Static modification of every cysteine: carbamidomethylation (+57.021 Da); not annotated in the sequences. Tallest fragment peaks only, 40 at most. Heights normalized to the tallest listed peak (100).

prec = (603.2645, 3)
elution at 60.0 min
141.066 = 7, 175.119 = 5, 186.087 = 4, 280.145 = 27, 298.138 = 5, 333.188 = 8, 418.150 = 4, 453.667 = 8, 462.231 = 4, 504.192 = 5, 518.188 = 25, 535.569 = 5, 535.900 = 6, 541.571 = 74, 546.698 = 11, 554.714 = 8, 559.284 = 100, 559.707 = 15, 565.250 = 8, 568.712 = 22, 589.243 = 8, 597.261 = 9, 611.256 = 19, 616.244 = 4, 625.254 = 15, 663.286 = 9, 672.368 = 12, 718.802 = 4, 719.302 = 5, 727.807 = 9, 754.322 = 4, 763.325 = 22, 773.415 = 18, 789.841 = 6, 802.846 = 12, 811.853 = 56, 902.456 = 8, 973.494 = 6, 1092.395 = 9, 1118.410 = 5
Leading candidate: GGAPAEGEGAAETLPEASR with a calcium ion in place of two protons (+37.947 Da) (unlocalised) (fairly confident)
From protein: DNA (cytosine-5)-methyltransferase 3A (DNMT3A, Q9Y6K1) | Precursor neutral mass: 1806.772 Da
Peak labels:
141.066 = 7 unknown, 175.119 = 5 y1, 186.087 = 4 b3, 280.145 = 27 y5++, 298.138 = 5 PAE internal, 333.188 = 8 y3, 418.150 = 4 unknown, 453.667 = 8 unknown, 462.231 = 4 y4, 504.192 = 5 unknown, 518.188 = 25 unknown, 535.569 = 5 unknown, 535.900 = 6 unknown, 541.571 = 74 y16+++, 546.698 = 11 unknown, 554.714 = 8 unknown, 559.284 = 100 y5, 559.707 = 15 unknown, 565.250 = 8 y17+++, 568.712 = 22 unknown, 589.243 = 8 unknown, 597.261 = 9 p-H2O+++, 611.256 = 19 unknown, 616.244 = 4 unknown, 625.254 = 15 unknown, 663.286 = 9 y13++, 672.368 = 12 y6, 718.802 = 4 y14-H2O++, 719.302 = 5 y14-H2O++ 13C, 727.807 = 9 y14++, 754.322 = 4 y15-H2O++, 763.325 = 22 y15++, 773.415 = 18 y7, 789.841 = 6 unknown, 802.846 = 12 y16-H2O++, 811.853 = 56 y16++, 902.456 = 8 y8, 973.494 = 6 y9, 1092.395 = 9 unknown, 1118.410 = 5 b13-H2O

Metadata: Species: Homo sapiens. Conditions of this sample: material: recombinant DNMT3A1 (1-427) in complex with H3Kc36me2 nucleosomes; treatment: EDC/sulfo-NHS cross-linking; extract: gel bands above DNMT3A1 1-427, tryptic digest. The protease used was trypsin. Spectra from Orbitrap Fusion Lumos.